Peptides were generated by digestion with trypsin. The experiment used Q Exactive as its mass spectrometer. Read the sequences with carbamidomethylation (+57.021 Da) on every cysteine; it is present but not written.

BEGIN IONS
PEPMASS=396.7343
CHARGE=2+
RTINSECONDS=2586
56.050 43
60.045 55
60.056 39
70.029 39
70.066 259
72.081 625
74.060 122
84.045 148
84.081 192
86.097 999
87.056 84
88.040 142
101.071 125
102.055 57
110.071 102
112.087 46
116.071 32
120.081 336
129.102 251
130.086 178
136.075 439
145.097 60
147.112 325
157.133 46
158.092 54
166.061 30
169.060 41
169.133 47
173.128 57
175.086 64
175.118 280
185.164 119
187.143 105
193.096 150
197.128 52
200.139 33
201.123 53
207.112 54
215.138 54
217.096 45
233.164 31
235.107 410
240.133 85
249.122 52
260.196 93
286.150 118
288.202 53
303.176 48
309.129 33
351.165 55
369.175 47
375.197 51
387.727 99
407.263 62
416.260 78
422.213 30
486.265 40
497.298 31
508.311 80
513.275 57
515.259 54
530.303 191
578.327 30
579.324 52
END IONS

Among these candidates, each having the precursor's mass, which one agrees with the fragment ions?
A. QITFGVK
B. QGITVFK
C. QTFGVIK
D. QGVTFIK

D
Matched b and y ions stand at 1 for A, 1 for B, 2 for C and 4 for D.

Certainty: almost certain, 99%
Matched peaks: Imm-L/I at 86.097 | Imm-V at 72.081 | Imm-F at 120.081 | y1 at 147.112 | y1-H2O at 129.102 | Imm-K-NH3 at 84.081 | y1-NH3 at 130.086 | Imm-Q-NH3 at 84.045 | a1 at 101.071 | Imm-T at 74.060 | precursor-H2O(2+) at 387.727 | y2 at 260.196 | y4 at 508.311 | y3 at 407.263 | b5-H2O at 515.259 | a2 at 158.092 | b4-NH3 at 369.175 | b2-NH3 at 169.060